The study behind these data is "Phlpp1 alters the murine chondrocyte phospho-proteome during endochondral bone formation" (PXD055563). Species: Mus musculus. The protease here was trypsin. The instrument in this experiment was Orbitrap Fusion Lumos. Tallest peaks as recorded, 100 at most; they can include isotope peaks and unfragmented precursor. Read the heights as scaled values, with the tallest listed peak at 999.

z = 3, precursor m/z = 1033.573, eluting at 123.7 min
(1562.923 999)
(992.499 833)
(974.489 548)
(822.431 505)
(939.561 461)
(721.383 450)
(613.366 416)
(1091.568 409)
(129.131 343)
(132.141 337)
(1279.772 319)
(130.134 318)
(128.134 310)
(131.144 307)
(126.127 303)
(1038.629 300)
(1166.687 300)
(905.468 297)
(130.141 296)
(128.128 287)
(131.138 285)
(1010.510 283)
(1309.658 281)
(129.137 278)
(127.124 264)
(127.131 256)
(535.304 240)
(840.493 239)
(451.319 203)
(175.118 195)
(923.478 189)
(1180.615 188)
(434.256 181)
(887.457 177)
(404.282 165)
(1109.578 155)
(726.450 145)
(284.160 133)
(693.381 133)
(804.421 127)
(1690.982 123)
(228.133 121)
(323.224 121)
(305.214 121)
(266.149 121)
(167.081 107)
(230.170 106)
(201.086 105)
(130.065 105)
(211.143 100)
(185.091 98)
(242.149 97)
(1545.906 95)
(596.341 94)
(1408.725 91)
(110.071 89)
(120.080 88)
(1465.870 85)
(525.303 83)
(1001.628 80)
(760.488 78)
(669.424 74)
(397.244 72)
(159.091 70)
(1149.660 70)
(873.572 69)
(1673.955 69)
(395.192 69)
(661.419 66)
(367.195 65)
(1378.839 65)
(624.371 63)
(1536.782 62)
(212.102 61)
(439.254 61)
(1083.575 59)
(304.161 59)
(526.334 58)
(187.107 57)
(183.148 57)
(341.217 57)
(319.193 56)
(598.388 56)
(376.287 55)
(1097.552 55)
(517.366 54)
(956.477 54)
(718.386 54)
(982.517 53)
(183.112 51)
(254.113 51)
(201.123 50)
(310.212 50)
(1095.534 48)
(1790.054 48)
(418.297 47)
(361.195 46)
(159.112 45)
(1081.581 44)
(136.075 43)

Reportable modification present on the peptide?
Yes. Modification(s): a TMTpro tag on the N-terminus.

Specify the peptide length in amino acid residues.
25 residues in total.

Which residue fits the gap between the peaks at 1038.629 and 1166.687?
The observed gap, 128.058, agrees with the residue mass of glutamine (Q), 128.059.

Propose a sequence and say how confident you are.
(+304.21)-ETWTTSVAEVQPSVLQVVNLPLVER
Match confidence: 99%

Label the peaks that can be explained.
tag reporter (126.127) | tag reporter (127.124) | tag reporter (127.131) | tag reporter (128.128) | tag reporter (128.134) | tag reporter (129.131) | tag reporter (129.137) | tag reporter (130.134) | tag reporter (130.141) | tag reporter (131.138) | tag reporter (131.144) | tag reporter (132.141) | imm(W) (159.091) | internal SV-CO (159.112) | internal PS-H2O (167.081) | y1 (175.118) | internal LP-CO (183.148) | internal PS (185.091) | internal SV (187.107) | internal AE (201.086) | internal LP (211.143) | internal VQ (228.133) | internal LQ (242.149) | internal PSV-H2O (266.149) | internal PSV (284.160) | y2 (304.161) | cleaved tag (305.214) | internal PLV (310.212) | internal VLQ (341.217) | internal PSVL (397.244) | b1 (434.256) | internal PLVE (439.254) | internal PSVLQ (525.303) | b2 (535.304) | y5-NH3 (596.341) | y5 (613.366) | internal PSVLQV (624.371) | b3 (721.383) | y6 (726.450) | b4-H2O (804.421) | b4 (822.431) | y7 (840.493) | b5-H2O (905.468) | b5 (923.478) | y8 (939.561) | a6 (982.517) | b6-H2O (992.499) | b6 (1010.510) | y9 (1038.629) | a7 (1081.581) | b7-H2O (1091.568) | b7 (1109.578) | y10-NH3 (1149.660) | y10 (1166.687) | b8 (1180.615) | y11 (1279.772) | b9 (1309.658) | y12 (1378.839) | b10 (1408.725) | y13 (1465.870) | b11 (1536.782) | y14-NH3 (1545.906) | y14 (1562.923) | y15-NH3 (1673.955) | y15 (1690.982) | y16 (1790.054)

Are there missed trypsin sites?
None.

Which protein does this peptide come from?
Prothrombin (F2, P00735, Bos taurus), residues 512 to 536.

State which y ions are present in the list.
y1, y2, y5, y6, y7, y8, y9, y10, y11, y12, y13, y14, y15 and y16.

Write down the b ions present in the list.
b1, b2, b3, b4, b5, b6, b7, b8, b9, b10 and b11.